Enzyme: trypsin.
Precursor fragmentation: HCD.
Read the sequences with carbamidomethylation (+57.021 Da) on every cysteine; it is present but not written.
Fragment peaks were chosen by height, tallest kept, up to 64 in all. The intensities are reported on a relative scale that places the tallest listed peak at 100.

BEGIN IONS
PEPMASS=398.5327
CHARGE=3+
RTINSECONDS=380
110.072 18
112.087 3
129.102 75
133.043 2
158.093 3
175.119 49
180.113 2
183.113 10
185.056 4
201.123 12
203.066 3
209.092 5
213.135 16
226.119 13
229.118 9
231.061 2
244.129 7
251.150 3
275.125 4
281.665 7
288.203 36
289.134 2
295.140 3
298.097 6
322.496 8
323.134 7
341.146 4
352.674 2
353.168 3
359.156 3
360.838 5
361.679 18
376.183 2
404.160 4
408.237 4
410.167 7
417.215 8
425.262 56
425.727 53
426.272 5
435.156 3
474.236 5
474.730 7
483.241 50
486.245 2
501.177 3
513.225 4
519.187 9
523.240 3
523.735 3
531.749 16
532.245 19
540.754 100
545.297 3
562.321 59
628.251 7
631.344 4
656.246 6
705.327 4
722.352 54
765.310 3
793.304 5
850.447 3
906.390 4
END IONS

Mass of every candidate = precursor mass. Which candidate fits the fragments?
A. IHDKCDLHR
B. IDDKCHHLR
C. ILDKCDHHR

Candidate B: IDDKCHHLR. Matching the b and y ions to the spectrum gives 5 for A, 14 for B and 2 for C.

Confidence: very strong
Identified fragments: 110.072 = immonium H, 112.087 = immonium R-NH3, 133.043 = immonium C(cam), 158.093 = y1-NH3, 175.119 = y1, 201.123 = a2, 203.066 = int DD-CO, 213.135 = y3^2, 229.118 = b2, 231.061 = int DD, 244.129 = int DK, 251.150 = int HL, 275.125 = int HH, 281.665 = y4^2, 288.203 = y2, 289.134 = int KC, 298.097 = int CH, 322.496 = y7^3, 353.168 = y5-NH3^2, 359.156 = int DDK, 360.838 = y8^3, 361.679 = y5^2, 404.160 = int DKC, 408.237 = y3-NH3, 417.215 = y6-NH3^2, 425.262 = y3, 425.727 = y6^2, 435.156 = int CHH, 474.236 = y7-H2O^2, 474.730 = y7-NH3^2, 483.241 = y7^2, 519.187 = int DDKC, 531.749 = y8-H2O^2, 532.245 = y8-NH3^2, 540.754 = y8^2, 545.297 = y4-NH3, 562.321 = y4, 705.327 = y5-NH3, 722.352 = y5, 850.447 = y6, 906.390 = b7